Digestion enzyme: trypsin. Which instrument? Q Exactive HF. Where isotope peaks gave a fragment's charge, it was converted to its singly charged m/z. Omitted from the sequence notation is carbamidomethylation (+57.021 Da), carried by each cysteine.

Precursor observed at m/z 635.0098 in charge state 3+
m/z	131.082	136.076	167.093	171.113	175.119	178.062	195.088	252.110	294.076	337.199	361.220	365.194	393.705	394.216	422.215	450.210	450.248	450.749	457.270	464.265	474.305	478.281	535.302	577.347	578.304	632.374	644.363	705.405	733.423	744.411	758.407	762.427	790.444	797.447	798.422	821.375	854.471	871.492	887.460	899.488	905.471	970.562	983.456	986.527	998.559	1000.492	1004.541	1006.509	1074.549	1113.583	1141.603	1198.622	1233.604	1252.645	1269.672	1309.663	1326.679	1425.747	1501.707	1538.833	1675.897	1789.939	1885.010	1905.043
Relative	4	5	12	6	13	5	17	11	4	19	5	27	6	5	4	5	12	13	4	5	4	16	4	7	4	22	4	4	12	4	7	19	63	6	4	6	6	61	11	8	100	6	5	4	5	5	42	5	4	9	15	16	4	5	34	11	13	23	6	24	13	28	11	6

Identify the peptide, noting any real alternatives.
1) LGGHLVQGHVDGTGTIVSR (99%)

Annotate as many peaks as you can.
- y9, 905.471
- y8, 790.444
- a9, 871.492
- y10, 1004.541
- y18, 1789.939
- b4, 365.194
- y15, 1538.833
- y14, 1425.747
- y6, 632.374
- a4, 337.199
- b8, 762.427
- int(GH), 195.088
- y12, 1198.622
- b5, 478.281
- y11, 1141.603
- y13, 1326.679
- y1, 175.119
- b9^2 13C, 450.749
- y16, 1675.897
- b9^2, 450.248
- int(GH-CO), 167.093
- y7, 733.423
- y13-NH3, 1309.663
- int(GGH), 252.110
- y9-H2O, 887.460
- b11, 1113.583
- b9, 899.488
- b6, 577.347
- b2, 171.113
- a10, 970.562
- y3, 361.220
- b10, 998.559
- int(VQGH), 422.215
- y10-H2O, 986.527
- b8-H2O, 744.411
- b7, 705.405
- y4, 474.305

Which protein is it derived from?
Riboflavin synthase (ribE, A0ABY3ZAD9), residues 93 to 111.

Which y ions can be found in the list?
y1, y3, y4, y6, y7, y8, y9, y10, y11, y12, y13, y14, y15, y16 and y18.

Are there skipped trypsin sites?
None were missed.

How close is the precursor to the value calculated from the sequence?
Calc. m/z 635.0097, error +0.2 ppm.